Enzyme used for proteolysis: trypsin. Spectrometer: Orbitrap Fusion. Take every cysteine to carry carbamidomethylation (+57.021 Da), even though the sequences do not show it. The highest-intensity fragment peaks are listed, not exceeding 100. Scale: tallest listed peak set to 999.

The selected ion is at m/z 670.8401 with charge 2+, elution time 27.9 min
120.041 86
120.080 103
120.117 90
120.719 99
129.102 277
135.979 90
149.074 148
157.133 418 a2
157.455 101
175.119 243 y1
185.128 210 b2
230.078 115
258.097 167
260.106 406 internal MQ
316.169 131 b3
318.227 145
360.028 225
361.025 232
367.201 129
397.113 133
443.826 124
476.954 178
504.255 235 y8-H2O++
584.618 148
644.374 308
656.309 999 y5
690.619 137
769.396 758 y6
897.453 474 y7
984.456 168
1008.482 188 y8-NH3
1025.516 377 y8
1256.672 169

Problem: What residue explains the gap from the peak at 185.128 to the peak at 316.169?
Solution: The two peaks differ by 131.041; this matches methionine (M), residue mass 131.040.

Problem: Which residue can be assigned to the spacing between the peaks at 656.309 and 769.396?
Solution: Delta = 113.087; match: leucine or isoleucine (L/I) (residue mass 113.084).

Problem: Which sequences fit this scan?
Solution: ALMQQISEQHR (99%)

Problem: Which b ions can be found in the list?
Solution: b2 and b3.

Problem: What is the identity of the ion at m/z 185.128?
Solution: m/z 185.128 is b2: the first 2 residues (AL), charge 1+.